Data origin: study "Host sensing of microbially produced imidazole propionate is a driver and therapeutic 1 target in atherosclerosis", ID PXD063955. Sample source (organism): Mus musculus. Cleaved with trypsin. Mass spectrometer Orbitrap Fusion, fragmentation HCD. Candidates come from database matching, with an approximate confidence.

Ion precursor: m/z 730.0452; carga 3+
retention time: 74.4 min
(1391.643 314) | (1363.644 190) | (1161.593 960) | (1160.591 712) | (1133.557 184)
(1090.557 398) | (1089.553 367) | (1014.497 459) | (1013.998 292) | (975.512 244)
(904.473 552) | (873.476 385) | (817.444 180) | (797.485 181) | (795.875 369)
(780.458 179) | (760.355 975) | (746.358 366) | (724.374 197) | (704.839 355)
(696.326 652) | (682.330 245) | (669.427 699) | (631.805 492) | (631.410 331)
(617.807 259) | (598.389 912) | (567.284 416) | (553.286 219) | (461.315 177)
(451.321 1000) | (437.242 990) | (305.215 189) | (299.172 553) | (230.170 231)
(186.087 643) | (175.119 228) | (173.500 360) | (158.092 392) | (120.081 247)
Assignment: [+304.2071]-RPAEDMEEEQAFK[+304.2071] - 99%
Modifications: a TMTpro tag on the N-terminus and a TMTpro tag on K13; Bonds covered: 8 of 12; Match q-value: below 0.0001; Taxon: Mus musculus
Labelled peaks: y1 at 451.321, b5^2 at 437.242, b10^2 at 760.355, y2 at 598.389, y3 at 669.427, b9^2 at 696.326, b8^2 at 631.805, b7^2 at 567.284, b5 at 873.476, b11^2 at 795.875, b9 at 1391.643, imm F at 120.081, p-NH3^3 at 724.374, a9 at 1363.644, whole tag at 305.215, b7 at 1133.557, y4 at 797.485, y4-NH3 at 780.458, b1 at 461.315